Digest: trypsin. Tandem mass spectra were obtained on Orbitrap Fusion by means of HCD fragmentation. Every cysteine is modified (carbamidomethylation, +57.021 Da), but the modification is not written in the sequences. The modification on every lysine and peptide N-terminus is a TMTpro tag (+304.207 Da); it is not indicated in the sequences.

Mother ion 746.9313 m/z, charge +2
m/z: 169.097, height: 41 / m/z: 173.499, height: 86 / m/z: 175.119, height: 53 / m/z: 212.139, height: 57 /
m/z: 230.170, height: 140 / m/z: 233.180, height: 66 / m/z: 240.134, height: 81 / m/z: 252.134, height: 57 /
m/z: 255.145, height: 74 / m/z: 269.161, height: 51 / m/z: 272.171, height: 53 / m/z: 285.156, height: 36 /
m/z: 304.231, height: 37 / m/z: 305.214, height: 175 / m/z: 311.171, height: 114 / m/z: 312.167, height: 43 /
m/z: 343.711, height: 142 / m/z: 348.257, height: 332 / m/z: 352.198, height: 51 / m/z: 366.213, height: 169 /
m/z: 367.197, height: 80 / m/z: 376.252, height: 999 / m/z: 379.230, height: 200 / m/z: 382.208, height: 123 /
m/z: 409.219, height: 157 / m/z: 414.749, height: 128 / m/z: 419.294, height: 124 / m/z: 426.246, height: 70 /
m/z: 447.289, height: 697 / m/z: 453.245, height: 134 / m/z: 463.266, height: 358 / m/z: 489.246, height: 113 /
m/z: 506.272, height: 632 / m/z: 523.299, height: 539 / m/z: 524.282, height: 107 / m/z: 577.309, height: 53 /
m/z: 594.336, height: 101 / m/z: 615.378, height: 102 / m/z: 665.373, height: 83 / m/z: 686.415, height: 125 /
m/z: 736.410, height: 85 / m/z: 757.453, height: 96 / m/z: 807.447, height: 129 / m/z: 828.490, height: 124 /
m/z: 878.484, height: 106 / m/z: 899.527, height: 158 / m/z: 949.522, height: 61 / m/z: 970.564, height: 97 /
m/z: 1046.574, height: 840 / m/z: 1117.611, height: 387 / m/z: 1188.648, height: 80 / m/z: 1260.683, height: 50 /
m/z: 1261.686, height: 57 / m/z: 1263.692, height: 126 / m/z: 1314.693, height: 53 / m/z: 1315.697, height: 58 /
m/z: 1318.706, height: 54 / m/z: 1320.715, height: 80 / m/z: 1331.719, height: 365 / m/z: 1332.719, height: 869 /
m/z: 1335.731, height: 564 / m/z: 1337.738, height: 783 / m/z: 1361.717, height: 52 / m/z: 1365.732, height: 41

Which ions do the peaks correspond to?
175.119: y1, 272.171: y2, 426.246: y4, 523.299: y5, 594.336: y6, 665.373: y7, 736.410: y8, 807.447: y9, 878.484: y10, 949.522: y11, 1046.574: y12, 1117.611: y13, 376.252: b1, 447.289: b2, 615.378: b4, 686.415: b5, 757.453: b6, 828.490: b7, 899.527: b8, 970.564: b9, 255.145: y2-NH3, 312.167: y3-NH3, 409.219: y4-NH3, 506.272: y5-NH3, 577.309: y6-NH3, 348.257: a1, 419.294: a2, 169.097: int AP, 240.134: int APA, 252.134: int PPG, 285.156: int AAAA, 311.171: int APAA, 382.208: int PAAAA, 453.245: int PAAAAA, 305.214: whole tag

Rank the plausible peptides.
  AAPAAAAAAPPGPR 0.99

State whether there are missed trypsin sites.
No missed cleavages.